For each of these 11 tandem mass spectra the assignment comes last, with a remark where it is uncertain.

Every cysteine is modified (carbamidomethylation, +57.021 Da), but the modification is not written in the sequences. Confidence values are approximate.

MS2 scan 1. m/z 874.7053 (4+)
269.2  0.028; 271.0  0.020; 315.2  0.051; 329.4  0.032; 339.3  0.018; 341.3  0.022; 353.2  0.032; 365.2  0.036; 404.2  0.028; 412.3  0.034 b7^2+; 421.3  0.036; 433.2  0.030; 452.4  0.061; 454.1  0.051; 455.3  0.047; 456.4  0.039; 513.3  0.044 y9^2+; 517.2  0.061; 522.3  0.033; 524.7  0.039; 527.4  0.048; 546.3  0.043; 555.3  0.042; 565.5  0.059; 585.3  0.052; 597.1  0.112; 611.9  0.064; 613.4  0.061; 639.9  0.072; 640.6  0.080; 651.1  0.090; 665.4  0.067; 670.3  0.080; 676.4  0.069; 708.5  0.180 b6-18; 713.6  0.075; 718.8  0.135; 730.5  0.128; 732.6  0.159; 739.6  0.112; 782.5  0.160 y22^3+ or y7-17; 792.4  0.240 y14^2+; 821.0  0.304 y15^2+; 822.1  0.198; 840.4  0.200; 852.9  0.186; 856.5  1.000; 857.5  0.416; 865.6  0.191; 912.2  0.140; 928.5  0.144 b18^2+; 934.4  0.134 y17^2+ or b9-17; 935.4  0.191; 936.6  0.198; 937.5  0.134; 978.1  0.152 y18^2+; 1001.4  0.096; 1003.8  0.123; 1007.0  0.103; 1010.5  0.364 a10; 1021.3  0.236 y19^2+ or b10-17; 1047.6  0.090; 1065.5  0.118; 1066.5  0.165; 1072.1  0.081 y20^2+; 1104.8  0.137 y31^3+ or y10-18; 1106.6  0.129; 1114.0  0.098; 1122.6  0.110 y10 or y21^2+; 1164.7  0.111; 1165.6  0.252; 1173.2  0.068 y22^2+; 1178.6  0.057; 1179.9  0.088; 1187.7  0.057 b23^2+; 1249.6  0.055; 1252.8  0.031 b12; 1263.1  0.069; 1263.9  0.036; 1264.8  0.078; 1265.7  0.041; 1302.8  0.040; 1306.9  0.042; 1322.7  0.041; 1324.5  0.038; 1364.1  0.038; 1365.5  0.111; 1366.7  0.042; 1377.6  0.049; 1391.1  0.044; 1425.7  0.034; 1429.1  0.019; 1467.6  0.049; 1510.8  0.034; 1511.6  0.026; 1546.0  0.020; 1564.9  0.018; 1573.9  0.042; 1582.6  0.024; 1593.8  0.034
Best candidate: ALEYLK[+8.0142]PGASITTTSSVQGYNPSPILHDYAASK[+8.0142]
Certainty: near certain

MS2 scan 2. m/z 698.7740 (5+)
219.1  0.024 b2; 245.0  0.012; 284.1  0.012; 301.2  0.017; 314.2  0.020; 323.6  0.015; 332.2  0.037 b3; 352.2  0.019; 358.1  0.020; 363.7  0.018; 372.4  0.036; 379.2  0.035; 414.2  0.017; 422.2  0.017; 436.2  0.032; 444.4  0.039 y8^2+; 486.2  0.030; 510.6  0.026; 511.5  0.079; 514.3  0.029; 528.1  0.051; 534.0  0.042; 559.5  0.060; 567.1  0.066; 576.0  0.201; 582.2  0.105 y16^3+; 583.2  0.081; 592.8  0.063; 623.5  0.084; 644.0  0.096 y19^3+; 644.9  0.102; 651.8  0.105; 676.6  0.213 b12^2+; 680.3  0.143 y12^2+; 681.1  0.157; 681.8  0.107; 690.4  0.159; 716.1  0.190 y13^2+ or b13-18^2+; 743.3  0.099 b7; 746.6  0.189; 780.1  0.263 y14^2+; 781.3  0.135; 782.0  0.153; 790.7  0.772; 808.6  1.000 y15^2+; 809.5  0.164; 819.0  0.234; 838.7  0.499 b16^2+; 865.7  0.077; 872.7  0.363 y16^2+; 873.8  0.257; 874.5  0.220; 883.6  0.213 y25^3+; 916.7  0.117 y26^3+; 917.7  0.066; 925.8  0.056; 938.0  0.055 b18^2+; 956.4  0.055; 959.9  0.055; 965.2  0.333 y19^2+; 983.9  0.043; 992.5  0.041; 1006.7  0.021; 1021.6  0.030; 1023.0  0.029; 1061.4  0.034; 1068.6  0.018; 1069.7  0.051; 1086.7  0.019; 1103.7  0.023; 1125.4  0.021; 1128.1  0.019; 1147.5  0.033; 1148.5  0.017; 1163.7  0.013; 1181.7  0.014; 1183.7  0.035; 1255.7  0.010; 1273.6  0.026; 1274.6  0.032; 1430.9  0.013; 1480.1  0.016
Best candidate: FALPNAEVMIHQPLGGAQGQATEIEIAANHILK[+8.0142]
Certainty: near certain

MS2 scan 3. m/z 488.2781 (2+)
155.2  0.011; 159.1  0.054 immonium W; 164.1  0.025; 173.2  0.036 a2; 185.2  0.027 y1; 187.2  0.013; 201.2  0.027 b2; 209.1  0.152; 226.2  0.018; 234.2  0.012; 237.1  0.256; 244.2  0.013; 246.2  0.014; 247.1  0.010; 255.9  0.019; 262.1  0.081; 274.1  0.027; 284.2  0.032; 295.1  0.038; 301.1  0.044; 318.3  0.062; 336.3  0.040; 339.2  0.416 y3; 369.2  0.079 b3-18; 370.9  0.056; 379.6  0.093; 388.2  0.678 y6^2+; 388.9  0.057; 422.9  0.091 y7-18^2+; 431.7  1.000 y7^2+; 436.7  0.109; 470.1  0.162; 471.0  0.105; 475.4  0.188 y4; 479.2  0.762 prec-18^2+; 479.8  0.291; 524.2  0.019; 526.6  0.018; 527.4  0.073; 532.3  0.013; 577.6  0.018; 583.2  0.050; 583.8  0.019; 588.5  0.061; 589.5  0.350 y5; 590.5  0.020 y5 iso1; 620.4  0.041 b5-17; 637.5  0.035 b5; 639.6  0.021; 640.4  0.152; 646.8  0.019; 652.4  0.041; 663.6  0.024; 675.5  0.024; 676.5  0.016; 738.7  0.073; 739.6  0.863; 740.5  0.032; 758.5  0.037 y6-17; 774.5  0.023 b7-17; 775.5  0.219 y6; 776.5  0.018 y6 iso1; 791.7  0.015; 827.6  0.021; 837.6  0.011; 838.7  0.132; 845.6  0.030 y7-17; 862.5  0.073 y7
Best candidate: ISWNK[+8.0142]PGR[+10.0083]
Certainty: near certain

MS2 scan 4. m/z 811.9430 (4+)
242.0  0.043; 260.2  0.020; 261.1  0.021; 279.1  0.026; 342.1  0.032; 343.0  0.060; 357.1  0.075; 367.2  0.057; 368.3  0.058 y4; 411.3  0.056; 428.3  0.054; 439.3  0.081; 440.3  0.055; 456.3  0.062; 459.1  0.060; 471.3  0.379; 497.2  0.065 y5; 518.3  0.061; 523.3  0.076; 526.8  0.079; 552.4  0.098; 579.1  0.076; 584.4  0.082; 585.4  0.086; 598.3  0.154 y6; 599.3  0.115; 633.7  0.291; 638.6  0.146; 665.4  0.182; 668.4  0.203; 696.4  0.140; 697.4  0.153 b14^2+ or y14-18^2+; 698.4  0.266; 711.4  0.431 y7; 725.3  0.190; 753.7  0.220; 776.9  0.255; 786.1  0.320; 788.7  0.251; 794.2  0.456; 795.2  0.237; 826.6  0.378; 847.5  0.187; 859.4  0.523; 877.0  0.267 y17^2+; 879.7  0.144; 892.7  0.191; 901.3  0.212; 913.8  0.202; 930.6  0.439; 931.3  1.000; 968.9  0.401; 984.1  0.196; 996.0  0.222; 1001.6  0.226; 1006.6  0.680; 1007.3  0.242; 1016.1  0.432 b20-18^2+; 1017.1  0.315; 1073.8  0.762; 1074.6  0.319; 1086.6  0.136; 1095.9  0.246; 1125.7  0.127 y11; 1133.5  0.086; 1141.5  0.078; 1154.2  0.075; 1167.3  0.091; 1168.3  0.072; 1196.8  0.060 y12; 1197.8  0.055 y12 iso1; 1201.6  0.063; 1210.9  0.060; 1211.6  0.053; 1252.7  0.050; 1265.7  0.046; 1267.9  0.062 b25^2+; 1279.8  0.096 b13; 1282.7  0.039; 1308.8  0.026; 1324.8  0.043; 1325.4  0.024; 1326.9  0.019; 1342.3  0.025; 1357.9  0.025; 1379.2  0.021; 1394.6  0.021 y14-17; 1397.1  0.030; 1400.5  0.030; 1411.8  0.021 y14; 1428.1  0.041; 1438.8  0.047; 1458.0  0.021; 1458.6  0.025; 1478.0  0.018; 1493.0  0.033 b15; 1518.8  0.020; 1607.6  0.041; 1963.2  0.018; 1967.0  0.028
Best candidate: NIPGVQVTTAQGLNVLDITNADSLVITEAAAK[+8.0142]
Certainty: likely

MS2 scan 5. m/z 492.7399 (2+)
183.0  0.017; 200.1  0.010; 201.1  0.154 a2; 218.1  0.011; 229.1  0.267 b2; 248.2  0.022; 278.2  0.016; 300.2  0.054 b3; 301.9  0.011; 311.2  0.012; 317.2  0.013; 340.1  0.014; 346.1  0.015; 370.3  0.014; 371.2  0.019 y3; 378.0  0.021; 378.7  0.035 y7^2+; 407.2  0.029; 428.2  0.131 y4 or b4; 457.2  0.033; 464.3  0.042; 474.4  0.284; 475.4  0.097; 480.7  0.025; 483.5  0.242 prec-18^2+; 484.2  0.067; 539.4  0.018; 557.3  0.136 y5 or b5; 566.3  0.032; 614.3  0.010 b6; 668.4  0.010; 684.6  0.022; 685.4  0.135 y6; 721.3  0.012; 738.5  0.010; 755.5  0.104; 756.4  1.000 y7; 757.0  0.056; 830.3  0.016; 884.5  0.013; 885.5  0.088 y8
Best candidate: VEAQEGSEK[+8.0142]
Certainty: near certain

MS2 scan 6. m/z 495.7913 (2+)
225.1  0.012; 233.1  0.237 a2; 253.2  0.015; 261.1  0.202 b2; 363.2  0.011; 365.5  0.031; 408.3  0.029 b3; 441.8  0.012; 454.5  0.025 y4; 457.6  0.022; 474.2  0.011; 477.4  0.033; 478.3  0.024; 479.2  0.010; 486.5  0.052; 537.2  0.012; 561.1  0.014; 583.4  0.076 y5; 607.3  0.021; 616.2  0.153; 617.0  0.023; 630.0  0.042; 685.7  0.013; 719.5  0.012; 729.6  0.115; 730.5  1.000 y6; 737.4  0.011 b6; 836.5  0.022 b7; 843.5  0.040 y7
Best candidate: FLFETVVK[+8.0142]
Certainty: near certain

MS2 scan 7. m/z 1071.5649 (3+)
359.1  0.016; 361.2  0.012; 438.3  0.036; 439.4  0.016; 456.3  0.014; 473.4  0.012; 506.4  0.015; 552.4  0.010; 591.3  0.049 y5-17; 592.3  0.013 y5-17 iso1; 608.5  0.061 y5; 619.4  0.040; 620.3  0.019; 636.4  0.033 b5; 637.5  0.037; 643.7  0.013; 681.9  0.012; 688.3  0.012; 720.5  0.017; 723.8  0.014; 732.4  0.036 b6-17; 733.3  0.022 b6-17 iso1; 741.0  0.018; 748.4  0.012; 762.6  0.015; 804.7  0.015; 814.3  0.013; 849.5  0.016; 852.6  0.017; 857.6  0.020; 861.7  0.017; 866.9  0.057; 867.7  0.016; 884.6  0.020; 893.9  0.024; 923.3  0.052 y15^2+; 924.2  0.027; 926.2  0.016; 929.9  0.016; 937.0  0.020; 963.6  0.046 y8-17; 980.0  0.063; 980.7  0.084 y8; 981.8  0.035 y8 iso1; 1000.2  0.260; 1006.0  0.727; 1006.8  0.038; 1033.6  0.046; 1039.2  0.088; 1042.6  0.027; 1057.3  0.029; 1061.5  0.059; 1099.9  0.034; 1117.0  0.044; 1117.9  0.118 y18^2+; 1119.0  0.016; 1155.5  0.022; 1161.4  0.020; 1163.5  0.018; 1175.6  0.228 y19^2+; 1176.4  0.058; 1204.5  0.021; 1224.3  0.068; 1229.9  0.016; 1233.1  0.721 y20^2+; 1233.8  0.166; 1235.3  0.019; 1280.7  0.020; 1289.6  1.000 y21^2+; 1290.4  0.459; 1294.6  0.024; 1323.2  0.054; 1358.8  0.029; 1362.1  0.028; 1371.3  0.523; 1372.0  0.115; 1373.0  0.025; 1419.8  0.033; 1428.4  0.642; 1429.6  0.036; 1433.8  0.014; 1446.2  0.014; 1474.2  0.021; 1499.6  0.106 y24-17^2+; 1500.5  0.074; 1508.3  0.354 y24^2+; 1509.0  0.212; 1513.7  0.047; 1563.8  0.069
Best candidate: VVCNYLDDIYLIEEMLLK[+8.0142]QEDVQLIK[+8.0142]
Certainty: near certain

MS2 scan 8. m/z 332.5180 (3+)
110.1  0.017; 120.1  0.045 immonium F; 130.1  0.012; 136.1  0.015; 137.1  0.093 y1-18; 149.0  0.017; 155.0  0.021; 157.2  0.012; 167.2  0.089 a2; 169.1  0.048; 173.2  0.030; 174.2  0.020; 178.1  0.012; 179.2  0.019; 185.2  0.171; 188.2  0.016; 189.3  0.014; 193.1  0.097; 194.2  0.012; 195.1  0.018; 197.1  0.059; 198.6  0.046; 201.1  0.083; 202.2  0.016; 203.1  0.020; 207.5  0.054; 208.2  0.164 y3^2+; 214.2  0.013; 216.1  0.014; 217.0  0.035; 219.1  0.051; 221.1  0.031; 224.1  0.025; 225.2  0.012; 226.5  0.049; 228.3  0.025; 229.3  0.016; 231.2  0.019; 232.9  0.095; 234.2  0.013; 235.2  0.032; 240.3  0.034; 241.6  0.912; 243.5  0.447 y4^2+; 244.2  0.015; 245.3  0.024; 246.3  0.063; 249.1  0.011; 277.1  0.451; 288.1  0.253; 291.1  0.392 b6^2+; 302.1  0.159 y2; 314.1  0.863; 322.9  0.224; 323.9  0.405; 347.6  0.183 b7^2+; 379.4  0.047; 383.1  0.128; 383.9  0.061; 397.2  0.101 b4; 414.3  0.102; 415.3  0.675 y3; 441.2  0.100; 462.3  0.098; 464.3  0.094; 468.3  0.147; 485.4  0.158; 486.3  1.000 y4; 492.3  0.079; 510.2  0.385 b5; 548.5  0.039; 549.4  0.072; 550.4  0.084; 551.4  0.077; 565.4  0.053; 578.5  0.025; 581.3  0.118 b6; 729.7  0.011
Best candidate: GHDSIAIFK[+8.0142]
Certainty: near certain

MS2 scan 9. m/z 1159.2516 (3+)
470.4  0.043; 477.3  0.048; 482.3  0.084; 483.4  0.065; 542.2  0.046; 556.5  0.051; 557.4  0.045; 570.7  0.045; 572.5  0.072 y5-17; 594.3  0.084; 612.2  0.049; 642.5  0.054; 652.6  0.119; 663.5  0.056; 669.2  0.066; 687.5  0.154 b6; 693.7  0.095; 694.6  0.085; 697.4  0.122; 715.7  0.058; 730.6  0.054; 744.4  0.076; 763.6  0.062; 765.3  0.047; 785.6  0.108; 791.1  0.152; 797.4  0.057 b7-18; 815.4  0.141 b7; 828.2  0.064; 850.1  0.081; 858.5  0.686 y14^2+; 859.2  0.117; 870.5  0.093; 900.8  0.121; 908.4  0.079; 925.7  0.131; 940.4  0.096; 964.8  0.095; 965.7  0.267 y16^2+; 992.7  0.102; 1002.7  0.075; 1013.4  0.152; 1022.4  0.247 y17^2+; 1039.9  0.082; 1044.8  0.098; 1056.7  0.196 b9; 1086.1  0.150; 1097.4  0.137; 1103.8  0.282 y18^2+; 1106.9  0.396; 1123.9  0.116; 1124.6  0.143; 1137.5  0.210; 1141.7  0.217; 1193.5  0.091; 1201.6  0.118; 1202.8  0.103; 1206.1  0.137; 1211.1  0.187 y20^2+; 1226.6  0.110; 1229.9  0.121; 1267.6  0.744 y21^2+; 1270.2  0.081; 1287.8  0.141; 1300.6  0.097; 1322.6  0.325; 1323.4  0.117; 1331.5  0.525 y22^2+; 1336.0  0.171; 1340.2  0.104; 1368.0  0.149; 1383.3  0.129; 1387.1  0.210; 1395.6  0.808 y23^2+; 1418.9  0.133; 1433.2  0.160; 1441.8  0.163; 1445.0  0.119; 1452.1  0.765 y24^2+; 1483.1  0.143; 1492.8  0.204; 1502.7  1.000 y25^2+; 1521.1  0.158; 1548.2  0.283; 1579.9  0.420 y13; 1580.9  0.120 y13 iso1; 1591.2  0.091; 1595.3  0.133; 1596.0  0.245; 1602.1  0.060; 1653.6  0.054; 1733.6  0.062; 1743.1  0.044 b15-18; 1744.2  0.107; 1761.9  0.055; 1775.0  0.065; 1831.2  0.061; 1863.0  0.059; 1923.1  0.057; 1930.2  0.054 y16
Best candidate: NGDWTLQQLVDYLTIK[+8.0142]PCETFNLEYGTLK[+8.0142]
Certainty: near certain

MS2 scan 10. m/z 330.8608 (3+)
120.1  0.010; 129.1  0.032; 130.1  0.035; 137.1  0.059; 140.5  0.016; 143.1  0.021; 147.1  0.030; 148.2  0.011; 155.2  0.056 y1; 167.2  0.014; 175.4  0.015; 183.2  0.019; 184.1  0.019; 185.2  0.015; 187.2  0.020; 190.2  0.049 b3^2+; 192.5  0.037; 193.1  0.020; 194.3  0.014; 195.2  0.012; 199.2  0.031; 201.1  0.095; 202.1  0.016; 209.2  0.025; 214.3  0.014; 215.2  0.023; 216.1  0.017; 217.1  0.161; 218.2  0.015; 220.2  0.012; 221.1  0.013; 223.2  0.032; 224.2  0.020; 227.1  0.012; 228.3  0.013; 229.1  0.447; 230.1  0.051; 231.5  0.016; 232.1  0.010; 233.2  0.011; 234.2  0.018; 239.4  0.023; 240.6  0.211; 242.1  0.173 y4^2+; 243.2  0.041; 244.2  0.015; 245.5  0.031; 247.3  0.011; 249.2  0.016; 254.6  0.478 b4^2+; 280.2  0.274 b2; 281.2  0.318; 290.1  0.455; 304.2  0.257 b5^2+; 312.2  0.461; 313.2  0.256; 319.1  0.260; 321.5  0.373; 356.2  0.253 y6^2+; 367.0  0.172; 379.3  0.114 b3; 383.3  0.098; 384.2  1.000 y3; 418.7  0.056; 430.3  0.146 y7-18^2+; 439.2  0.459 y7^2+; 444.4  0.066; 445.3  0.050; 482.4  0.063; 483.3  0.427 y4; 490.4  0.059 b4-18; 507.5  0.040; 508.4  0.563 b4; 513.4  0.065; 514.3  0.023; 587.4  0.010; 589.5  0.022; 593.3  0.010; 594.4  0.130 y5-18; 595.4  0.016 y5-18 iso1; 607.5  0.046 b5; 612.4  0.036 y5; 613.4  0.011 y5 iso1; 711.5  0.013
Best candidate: LR[+10.0083]VEVNDK[+8.0142]
Certainty: near certain

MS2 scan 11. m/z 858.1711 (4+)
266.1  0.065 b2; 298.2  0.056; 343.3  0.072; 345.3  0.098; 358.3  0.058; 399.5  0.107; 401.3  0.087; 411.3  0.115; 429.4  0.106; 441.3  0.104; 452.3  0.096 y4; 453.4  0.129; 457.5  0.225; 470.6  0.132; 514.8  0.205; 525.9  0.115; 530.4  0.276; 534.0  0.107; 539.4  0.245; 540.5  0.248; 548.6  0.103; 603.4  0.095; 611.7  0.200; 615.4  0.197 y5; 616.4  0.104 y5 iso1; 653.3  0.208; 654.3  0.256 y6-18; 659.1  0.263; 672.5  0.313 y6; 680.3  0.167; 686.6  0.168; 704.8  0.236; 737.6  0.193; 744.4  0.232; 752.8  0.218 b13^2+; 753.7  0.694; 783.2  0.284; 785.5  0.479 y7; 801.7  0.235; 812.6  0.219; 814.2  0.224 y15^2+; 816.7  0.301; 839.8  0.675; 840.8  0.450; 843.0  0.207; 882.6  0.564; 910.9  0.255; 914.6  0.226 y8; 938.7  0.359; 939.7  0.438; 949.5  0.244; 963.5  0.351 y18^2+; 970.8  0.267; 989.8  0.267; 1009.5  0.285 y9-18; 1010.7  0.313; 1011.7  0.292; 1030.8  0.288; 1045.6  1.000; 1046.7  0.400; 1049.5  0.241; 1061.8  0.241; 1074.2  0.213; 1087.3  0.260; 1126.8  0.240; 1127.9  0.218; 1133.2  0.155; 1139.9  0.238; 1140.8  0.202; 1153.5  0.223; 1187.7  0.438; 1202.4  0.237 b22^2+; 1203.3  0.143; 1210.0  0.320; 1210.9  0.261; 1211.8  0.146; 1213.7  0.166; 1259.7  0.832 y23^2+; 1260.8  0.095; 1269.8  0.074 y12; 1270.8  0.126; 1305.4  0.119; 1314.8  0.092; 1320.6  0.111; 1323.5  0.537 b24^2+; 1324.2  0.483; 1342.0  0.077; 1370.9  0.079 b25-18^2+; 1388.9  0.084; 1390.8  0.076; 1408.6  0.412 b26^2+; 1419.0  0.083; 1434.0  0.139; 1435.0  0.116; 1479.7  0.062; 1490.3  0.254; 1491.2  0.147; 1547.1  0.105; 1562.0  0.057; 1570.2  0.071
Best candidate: EK[+8.0142]SPLEGYSVCVFPDSLDEGANIEIGYLPGR[+10.0083]
Certainty: very likely

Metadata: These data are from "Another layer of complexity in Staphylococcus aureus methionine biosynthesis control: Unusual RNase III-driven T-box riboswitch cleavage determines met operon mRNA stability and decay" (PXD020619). Species of origin: Staphylococcus aureus subsp. aureus str. Newman. For digestion, trypsin was used. Fragment masses are of low resolution, good to about 0.5 m/z.